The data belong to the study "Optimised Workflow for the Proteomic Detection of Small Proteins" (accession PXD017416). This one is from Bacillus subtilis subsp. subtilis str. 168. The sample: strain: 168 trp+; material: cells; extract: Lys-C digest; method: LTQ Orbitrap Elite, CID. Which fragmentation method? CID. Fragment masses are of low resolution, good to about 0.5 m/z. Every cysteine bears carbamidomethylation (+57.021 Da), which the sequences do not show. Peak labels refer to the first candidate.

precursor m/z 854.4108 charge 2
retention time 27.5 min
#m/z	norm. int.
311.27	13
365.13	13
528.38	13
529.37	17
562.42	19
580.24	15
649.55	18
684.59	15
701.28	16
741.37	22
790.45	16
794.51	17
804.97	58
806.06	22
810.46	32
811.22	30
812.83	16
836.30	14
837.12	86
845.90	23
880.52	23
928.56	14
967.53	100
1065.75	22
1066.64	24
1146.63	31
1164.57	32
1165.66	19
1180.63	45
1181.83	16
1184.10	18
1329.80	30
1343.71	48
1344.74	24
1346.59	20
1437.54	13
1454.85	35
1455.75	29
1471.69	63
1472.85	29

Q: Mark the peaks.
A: {"y5": 562.42, "y6": 649.55, "y8": 880.52, "y9": 967.53, "y10": 1066.64, "y11": 1180.63, "y12": 1343.71, "y13": 1471.69, "y14 2+": 804.97, "b3": 365.13, "b4": 528.38, "b6": 741.37, "b10": 1146.63, "b12": 1346.59, "b7-H2O": 810.46, "y11 13C": 1181.83, "y12 13C": 1344.74, "y13 13C": 1472.85}

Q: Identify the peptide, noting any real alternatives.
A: VHQYNVSCASSISQK
Conf.: almost certain

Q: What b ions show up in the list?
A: b3, b4, b6, b10 and b12.

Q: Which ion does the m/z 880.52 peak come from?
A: m/z: 880.52 | Ion: y8 | Description: the last 8 residues (CASSISQK), charge 1+

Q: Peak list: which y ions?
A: y5, y6, y8, y9, y10, y11, y12, y13 and y14.

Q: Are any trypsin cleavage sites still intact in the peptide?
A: None.